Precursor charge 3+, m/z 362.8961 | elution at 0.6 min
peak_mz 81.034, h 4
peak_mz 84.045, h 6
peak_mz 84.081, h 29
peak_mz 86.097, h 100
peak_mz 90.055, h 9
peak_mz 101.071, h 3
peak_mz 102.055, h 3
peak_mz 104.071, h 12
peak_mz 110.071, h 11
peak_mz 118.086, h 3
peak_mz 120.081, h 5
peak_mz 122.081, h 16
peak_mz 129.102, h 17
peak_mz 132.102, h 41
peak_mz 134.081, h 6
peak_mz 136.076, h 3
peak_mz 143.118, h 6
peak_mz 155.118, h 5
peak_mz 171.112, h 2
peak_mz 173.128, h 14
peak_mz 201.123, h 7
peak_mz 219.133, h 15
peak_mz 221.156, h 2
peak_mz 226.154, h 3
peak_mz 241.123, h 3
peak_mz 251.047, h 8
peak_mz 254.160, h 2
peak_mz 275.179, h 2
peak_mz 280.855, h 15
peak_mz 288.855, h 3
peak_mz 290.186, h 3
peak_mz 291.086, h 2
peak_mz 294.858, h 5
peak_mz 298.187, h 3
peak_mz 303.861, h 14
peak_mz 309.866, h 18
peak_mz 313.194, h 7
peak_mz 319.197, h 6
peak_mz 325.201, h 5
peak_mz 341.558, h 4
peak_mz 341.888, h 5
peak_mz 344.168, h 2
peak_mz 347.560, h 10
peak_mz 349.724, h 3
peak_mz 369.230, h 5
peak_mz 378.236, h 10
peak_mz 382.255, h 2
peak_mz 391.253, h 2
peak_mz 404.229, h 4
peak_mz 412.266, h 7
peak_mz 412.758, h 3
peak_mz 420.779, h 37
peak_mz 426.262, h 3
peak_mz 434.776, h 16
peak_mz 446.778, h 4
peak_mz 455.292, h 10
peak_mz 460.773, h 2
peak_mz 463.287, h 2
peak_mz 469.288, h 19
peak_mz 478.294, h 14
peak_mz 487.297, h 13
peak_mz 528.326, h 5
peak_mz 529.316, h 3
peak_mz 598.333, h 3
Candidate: RRKEKGLSL, probability 99%
Molecular formula: C46H87N17O13
Monoisotopic mass: 1085.6669 Da
Explained intensity: 45%
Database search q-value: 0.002
From protein: Fasciculation and elongation protein zeta-1 (FEZ1, Q99689)
Protein's organism: Homo sapiens
Residues the ladder does not order: R1-K3, E4-K5
Peak identities: y(1) +L (132.10), y(2) +S (219.13), b(3)²⁺ +RRK (221.16), b(5)²⁺ +EK (349.72), b(6)²⁺ +G (378.24), b(7)²⁺ +L (434.78), b(8)²⁺ +S (478.29), y(2)-H2O (201.12), b(6)-H2O²⁺ (369.23), b(7)-NH3²⁺ (426.26), b(8)-H2O²⁺ (469.29), Imm-E-H2O (84.05), Imm-K-NH3 (84.08), Imm-L/I (86.10), Imm-E (102.06)

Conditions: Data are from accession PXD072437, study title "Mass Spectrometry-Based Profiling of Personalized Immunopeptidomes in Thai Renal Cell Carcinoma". The sample originates from Homo sapiens. Sample conditions: material: kidney tumour tissue; clinical group: renal cell carcinoma; extract: HLA class I immunopeptides (W6/32 immunoprecipitation); fraction: 1. Data were acquired on peptides that had not been treated with a protease. These spectra were measured on Q Exactive HF.